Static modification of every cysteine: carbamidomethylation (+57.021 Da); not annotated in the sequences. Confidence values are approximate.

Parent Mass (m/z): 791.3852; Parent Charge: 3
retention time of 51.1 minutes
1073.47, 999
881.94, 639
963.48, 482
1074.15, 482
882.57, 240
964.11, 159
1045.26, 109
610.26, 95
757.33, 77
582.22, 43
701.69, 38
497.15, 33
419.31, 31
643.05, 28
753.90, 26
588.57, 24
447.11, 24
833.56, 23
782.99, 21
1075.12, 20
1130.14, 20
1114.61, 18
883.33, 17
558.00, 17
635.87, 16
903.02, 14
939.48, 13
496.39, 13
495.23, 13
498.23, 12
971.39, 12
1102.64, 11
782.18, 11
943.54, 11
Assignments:
757.33 y6
782.99 y12^2
833.56 y13^2
588.57 y14^3
963.48 y15^2
1045.26 y16^2
1073.47 y17^2
753.90 y18^3
447.11 b4
419.31 a4
610.26 y5 or b5
881.94 y14^2 or b14^2
Assignment: LIGYYPTYMRPPYFDYNAK - 99%
Calculated mass: 2371.1347 Da | Error: -0.4 ppm | Share of listed intensity explained: 67% | Bond coverage: 8 of 18

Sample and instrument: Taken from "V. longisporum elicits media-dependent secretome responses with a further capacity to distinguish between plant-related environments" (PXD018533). Species: Verticillium longisporum. Recorded for this sample: strain: Vl43; material: culture supernatant (exoproteome); medium: simulated xylem medium; time: 4 days in test medium after 4 days pre-culture. Peptides were generated by digestion with trypsin. The spectra come from LTQ Orbitrap Velos, and fragmentation was by CID. Low-resolution MS/MS; allow 0.5 m/z on fragment masses.